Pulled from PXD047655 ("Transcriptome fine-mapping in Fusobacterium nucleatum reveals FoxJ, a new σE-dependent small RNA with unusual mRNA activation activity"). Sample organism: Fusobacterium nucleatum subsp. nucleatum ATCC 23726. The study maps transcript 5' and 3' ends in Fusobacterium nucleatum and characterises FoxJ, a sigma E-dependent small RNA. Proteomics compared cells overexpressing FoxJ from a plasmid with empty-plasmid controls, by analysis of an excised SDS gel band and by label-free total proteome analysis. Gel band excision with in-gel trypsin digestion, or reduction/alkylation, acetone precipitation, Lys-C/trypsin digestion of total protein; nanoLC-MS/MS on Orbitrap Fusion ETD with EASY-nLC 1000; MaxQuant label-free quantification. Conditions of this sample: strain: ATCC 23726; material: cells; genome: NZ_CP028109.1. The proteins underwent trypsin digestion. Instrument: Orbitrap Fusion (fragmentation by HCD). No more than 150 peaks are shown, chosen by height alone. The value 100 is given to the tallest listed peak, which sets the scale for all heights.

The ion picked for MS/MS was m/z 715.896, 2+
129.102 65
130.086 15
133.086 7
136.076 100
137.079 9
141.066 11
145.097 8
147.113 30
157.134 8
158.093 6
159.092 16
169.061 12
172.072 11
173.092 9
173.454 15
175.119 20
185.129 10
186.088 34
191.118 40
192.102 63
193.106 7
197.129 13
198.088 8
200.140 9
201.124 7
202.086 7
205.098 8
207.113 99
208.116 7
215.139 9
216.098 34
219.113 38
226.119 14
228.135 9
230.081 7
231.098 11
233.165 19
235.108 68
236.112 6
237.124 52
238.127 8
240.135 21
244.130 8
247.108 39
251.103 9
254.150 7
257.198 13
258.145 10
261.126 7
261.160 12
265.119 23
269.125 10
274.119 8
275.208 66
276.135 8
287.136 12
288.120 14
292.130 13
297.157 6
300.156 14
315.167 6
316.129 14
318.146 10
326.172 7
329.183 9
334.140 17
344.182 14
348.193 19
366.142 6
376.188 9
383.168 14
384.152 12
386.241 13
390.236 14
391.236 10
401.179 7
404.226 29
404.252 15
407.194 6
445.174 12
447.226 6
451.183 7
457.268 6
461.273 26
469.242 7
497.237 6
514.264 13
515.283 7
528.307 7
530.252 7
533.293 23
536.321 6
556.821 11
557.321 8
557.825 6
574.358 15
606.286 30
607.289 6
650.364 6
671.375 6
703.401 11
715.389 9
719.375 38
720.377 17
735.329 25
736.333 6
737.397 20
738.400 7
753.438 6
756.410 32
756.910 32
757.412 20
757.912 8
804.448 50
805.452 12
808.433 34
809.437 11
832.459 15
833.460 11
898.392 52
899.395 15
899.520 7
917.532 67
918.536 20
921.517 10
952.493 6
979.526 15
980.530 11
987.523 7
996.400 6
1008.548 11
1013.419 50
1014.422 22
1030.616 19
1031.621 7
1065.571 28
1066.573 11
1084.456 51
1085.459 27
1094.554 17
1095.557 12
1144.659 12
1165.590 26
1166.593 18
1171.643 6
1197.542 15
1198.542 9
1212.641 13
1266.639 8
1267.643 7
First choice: ANTNILTEIADKK (0.99)
Elemental formula: C61H107N17O22; Matched intensity: 24%; Protein's organism: Fusobacterium nucleatum; Neutral mass: 1429.777 Da; Residues whose order the peaks leave open: A1-N2
Fragment matches:
129.10 y1-18
130.09 y1-17
147.11 y1
158.09 a2
169.06 b2-17
186.09 b2
257.20 y2-18
269.13 b3-18
275.21 y2
287.14 b3
300.16 internal IAD
315.17 internal ADK
326.17 internal LTE-18
329.18 internal TNI
344.18 internal LTE
383.17 b4-18
384.15 b4-17
390.24 y3
401.18 b4
457.27 internal ILTE
461.27 y4
497.24 b5-17
514.26 b5
574.36 y5
671.38 y12-18(2+)
703.40 y6
804.45 y7
805.45 y7 13C
899.52 y8-18
917.53 y8
918.54 y8 13C
1030.62 y9
1031.62 y9 13C
1144.66 y10
Further peaks fit a co-eluting peptide: YTADFLWEEKK [z=2] - b2 265.12, y3 404.25, b4 451.18, y4 533.29, y5 719.38, y6 832.46, y7 979.53, y8 1094.55, y9 1165.59, y10 1266.64